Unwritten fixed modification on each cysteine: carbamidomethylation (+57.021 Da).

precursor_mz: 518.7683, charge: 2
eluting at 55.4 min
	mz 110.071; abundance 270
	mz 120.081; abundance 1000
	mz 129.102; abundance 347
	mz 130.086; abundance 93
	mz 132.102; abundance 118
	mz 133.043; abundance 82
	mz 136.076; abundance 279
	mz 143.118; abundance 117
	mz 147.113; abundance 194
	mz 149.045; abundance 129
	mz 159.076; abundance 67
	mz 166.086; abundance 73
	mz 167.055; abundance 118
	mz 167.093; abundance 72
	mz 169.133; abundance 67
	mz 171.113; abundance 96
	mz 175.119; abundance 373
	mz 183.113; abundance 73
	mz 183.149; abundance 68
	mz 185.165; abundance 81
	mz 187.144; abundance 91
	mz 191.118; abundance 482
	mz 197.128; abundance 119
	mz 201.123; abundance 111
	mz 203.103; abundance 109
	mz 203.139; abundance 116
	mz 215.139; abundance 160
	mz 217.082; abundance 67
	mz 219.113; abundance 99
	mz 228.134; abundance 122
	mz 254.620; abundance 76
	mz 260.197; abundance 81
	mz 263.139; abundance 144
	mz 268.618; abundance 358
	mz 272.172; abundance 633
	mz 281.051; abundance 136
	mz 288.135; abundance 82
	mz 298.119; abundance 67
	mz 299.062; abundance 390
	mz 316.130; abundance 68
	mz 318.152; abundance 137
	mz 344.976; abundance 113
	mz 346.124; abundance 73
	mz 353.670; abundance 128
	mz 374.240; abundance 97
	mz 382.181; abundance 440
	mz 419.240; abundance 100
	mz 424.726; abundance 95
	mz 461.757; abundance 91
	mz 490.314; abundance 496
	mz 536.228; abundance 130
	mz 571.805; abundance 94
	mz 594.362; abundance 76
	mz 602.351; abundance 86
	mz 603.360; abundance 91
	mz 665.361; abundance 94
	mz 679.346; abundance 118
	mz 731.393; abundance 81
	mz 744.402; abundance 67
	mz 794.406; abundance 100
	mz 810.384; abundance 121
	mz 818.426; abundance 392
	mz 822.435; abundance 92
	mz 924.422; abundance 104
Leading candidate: AFSEEVNIK [90%]
Mods: none
Formula: C46H73N11O16
Calculated mass: 1035.5237 Da
Backbone bonds with an ion: 6 of 8
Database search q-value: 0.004
Protein's organism: Bos taurus
Neutral mass: 1035.522 Da
Explained peaks:
	mz 110.071; abundance 270; ann n/a
	mz 120.081; abundance 1000; ann immonium F
	mz 129.102; abundance 347; ann y1-H2O
	mz 130.086; abundance 93; ann y1-NH3
	mz 132.102; abundance 118; ann n/a
	mz 133.043; abundance 82; ann n/a
	mz 136.076; abundance 279; ann n/a
	mz 143.118; abundance 117; ann n/a
	mz 147.113; abundance 194; ann y1
	mz 149.045; abundance 129; ann n/a
	mz 159.076; abundance 67; ann n/a
	mz 166.086; abundance 73; ann n/a
	mz 167.055; abundance 118; ann n/a
	mz 167.093; abundance 72; ann n/a
	mz 169.133; abundance 67; ann n/a
	mz 171.113; abundance 96; ann n/a
	mz 175.119; abundance 373; ann n/a
	mz 183.113; abundance 73; ann n/a
	mz 183.149; abundance 68; ann n/a
	mz 185.165; abundance 81; ann n/a
	mz 187.144; abundance 91; ann n/a
	mz 191.118; abundance 482; ann a2
	mz 197.128; abundance 119; ann n/a
	mz 201.123; abundance 111; ann n/a
	mz 203.103; abundance 109; ann n/a
	mz 203.139; abundance 116; ann n/a
	mz 215.139; abundance 160; ann n/a
	mz 217.082; abundance 67; ann n/a
	mz 219.113; abundance 99; ann b2
	mz 228.134; abundance 122; ann n/a
	mz 254.620; abundance 76; ann n/a
	mz 260.197; abundance 81; ann y2
	mz 263.139; abundance 144; ann n/a
	mz 268.618; abundance 358; ann n/a
	mz 272.172; abundance 633; ann n/a
	mz 281.051; abundance 136; ann n/a
	mz 288.135; abundance 82; ann b3-H2O
	mz 298.119; abundance 67; ann n/a
	mz 299.062; abundance 390; ann n/a
	mz 316.130; abundance 68; ann n/a
	mz 318.152; abundance 137; ann n/a
	mz 344.976; abundance 113; ann n/a
	mz 346.124; abundance 73; ann int. SEE
	mz 353.670; abundance 128; ann n/a
	mz 374.240; abundance 97; ann y3
	mz 382.181; abundance 440; ann n/a
	mz 419.240; abundance 100; ann n/a
	mz 424.726; abundance 95; ann n/a
	mz 461.757; abundance 91; ann n/a
	mz 490.314; abundance 496; ann n/a
	mz 536.228; abundance 130; ann n/a
	mz 571.805; abundance 94; ann n/a
	mz 594.362; abundance 76; ann n/a
	mz 602.351; abundance 86; ann y5
	mz 603.360; abundance 91; ann n/a
	mz 665.361; abundance 94; ann n/a
	mz 679.346; abundance 118; ann n/a
	mz 731.393; abundance 81; ann y6
	mz 744.402; abundance 67; ann n/a
	mz 794.406; abundance 100; ann n/a
	mz 810.384; abundance 121; ann n/a
	mz 818.426; abundance 392; ann y7
	mz 822.435; abundance 92; ann n/a
	mz 924.422; abundance 104; ann n/a

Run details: The sample originates from Bos taurus. Conditions of this sample: material: rod outer segment membranes. The digest was prepared with trypsin. Fragmentation: HCD; instrument: Orbitrap Exploris 480.